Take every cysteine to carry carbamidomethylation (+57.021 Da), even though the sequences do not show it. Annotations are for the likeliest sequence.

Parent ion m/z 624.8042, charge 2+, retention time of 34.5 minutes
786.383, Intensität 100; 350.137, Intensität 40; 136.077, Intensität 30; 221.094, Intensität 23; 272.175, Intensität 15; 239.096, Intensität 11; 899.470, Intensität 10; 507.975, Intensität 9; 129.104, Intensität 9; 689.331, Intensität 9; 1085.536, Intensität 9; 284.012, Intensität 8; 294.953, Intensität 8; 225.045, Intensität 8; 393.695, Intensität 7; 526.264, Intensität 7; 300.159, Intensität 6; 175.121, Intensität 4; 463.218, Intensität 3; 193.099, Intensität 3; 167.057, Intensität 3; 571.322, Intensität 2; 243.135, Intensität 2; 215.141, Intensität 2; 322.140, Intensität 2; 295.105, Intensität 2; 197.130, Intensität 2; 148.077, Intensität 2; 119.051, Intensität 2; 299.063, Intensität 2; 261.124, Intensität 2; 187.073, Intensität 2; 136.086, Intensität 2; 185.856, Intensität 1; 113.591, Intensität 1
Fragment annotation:
Imm-Y 136.08
y1 175.12
GE internal 187.07
a2 193.10
EL-CO internal 215.14
b2 221.09
EL internal 243.14
PY internal 261.12
GEL internal 300.16
a3 322.14
b3 350.14
y6 2+ 393.70
b4 463.22
y4 526.26
y5 689.33
y6 786.38
y7 899.47
y9 1085.54
Rank 1: YGELPYTYSR (0.99)
Formula: C58H81N13O18
Calculated mass: 1247.5823 Da
Explained intensity: 75%
Bond coverage: 7 of 9
Protein: Alpha-ketoglutarate-dependent dioxygenase alkB homolog 3 (ALKBH3, Q96Q83)
Protein's organism: Homo sapiens

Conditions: The sample material stems from Homo sapiens. The experiment used HCD for fragmentation.